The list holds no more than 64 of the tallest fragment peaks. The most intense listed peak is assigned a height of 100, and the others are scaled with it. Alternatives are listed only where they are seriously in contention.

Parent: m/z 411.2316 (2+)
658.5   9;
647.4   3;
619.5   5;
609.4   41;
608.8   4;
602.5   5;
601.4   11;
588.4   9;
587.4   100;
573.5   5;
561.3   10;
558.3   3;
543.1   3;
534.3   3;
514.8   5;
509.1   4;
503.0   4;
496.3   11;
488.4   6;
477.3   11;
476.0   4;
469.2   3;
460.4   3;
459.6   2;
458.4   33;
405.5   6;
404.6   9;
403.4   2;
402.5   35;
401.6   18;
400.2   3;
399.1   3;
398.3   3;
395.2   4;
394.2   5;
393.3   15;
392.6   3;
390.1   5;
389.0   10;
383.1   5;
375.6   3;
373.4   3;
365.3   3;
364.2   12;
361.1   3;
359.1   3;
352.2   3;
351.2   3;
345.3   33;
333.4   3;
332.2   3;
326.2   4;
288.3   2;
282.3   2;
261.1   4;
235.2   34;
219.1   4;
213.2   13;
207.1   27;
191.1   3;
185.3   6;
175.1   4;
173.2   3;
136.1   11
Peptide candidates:
1. YAELGLR [99%]
Mods: none
Formula: C37H60N10O11
Monoisotopic mass: 820.4443 Da
Error: +5.3 ppm
Backbone bonds with an ion: 6 of 6
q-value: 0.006
Precursor neutral mass: 820.449 Da
Residues whose order the peaks leave open: none
Fragment ions:
175.1: y1
207.1: a2
235.2: b2
288.3: y2
345.3: y3
364.2: b3
365.3: b3 isotope
402.5: precursor-H2O++
458.4: y4
459.6: y4 isotope
477.3: b4
534.3: b5
587.4: y5
588.4: y5 isotope
647.4: b6
658.5: y6

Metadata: Species listed for the study: Bathymodiolus thermophilus and Bathymodiolus azoricus. Conditions of this sample: material: gill tissue. For digestion, trypsin was used. Fragment masses are of low resolution, good to about 0.5 m/z.